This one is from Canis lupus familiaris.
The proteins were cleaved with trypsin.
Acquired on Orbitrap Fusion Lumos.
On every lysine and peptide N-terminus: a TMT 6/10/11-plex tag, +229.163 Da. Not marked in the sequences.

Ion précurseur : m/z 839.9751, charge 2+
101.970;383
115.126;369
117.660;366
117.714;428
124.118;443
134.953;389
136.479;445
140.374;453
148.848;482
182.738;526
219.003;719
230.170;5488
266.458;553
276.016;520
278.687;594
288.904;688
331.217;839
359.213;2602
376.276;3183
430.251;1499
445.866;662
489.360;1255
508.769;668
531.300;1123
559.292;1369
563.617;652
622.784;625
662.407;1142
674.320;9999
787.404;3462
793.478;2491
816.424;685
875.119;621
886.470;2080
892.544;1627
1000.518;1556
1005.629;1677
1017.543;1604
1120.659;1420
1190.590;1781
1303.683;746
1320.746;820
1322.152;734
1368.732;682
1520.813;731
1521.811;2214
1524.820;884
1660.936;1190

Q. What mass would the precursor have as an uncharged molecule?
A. The expression (m/z − 1.00728) × 2 evaluates to 1677.936 Da.

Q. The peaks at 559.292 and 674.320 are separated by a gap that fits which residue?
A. The gap is 115.028, which matches aspartate (D), residue mass 115.027.

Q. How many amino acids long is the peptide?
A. Peptide length = 10 residues.

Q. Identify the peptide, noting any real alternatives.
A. EAEDIVNW(kyn)LK
Confidence: very likely

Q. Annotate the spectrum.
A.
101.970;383 unassigned
115.126;369 unassigned
117.660;366 unassigned
117.714;428 unassigned
124.118;443 unassigned
134.953;389 unassigned
136.479;445 unassigned
140.374;453 unassigned
148.848;482 unassigned
182.738;526 unassigned
219.003;719 unassigned
230.170;5488 cleaved tag
266.458;553 unassigned
276.016;520 unassigned
278.687;594 unassigned
288.904;688 unassigned
331.217;839 a1
359.213;2602 b1
376.276;3183 y1
430.251;1499 b2
445.866;662 unassigned
489.360;1255 y2
508.769;668 unassigned
531.300;1123 a3
559.292;1369 b3
563.617;652 unassigned
622.784;625 unassigned
662.407;1142 y3-NH3
674.320;9999 b4
787.404;3462 b5
793.478;2491 y4
816.424;685 unassigned
875.119;621 unassigned
886.470;2080 b6
892.544;1627 y5
1000.518;1556 b7
1005.629;1677 y6
1017.543;1604 unassigned
1120.659;1420 y7
1190.590;1781 b8
1303.683;746 b9
1320.746;820 y9
1322.152;734 unassigned
1368.732;682 unassigned
1520.813;731 unassigned
1521.811;2214 unassigned
1524.820;884 unassigned
1660.936;1190 unassigned